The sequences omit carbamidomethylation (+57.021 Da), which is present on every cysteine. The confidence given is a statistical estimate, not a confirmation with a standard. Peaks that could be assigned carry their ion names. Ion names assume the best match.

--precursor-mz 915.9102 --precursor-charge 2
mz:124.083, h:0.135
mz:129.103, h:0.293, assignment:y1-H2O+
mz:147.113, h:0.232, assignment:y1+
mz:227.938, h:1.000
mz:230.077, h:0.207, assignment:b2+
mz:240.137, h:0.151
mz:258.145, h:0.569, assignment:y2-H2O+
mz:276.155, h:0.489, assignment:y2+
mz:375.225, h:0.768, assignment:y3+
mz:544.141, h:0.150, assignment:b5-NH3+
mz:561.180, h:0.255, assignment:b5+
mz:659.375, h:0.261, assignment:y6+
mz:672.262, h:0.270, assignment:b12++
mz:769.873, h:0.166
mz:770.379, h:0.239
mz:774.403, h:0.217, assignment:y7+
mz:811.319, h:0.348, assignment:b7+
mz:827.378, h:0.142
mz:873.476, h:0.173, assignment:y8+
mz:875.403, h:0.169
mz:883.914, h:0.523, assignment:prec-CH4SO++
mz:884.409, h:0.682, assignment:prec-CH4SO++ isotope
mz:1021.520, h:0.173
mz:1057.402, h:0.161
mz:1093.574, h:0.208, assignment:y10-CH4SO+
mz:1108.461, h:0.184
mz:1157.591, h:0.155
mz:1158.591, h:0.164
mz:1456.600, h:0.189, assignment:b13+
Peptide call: NDGNCIHM(+15.99)VDNGIVEK, 99%
Chemical formula: C73H119N23O28S2
Theoretical neutral mass: 1829.8036 Da
Precursor error: +1.2 ppm
Matched intensity: 67%
Cleavages seen: 10 of 15
Neutral mass: 1829.806 Da
Order taken from the database: N1-D2, G3-C5, I6-H7, N11-G12

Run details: Species listed for the study: Mus musculus and Heterocephalus glaber. Sample conditions: extract: in-gel tryptic digest. The protease here was trypsin. Fragment spectra were generated by HCD and measured on Orbitrap Exploris 480.